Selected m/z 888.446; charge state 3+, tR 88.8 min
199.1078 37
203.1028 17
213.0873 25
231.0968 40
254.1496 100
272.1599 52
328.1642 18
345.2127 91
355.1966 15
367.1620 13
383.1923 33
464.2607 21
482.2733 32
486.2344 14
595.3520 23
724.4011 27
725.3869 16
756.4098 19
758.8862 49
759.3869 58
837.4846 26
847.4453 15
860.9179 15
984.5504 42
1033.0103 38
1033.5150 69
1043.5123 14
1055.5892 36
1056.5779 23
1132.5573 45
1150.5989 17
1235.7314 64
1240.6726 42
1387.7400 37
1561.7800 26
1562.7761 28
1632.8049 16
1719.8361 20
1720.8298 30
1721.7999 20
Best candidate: GITEPTPTFSAC[Propionamide]FGQAFLELHPTK (prob. 0.90)
Elemental formula: C122H183N29O36S
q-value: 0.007
Precursor neutral mass: 2662.316 Da
Residues the ladder does not order: G1-T3, E4-T6, P7-F9, G14-Q15, P22-K24
Fragment ions: [(199.1078, "PT internal"), (203.1028, "TE-CO internal"), (213.0873, "TE-H2O internal"), (231.0968, "TE internal"), (254.1496, "b3-H2O"), (272.1599, "b3"), (345.2127, "y3"), (383.1923, "b4-H2O"), (464.2607, "y4-H2O"), (482.2733, "y4"), (595.3520, "y5"), (724.4011, "y6"), (837.4846, "y7"), (984.5504, "y8"), (1033.0103, "y18 2+"), (1033.5150, "y18 2+ 13C"), (1055.5892, "y9"), (1240.6726, "y11"), (1387.7400, "y12"), (1561.7800, "y13"), (1562.7761, "y13 13C"), (1632.8049, "y14"), (1719.8361, "y15"), (1720.8298, "y15 13C")]

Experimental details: Proteins co-extracted from frozen feces (Qiagen AllPrep, APP buffer precipitation); 1 µg run into one SDS gel band, in-gel reduction, alkylation and trypsin digestion; nanoLC-MS/MS with a 120 min gradient on a Q Exactive HF, data-dependent top-10. Sample conditions: organism: human gut metagenome; material: feces; clinical group: healthy; extract: protein fraction from sequential DNA/RNA/protein extraction, in-gel tryptic digest. Cleavage enzyme: trypsin. Note that the instrument was Q Exactive HF.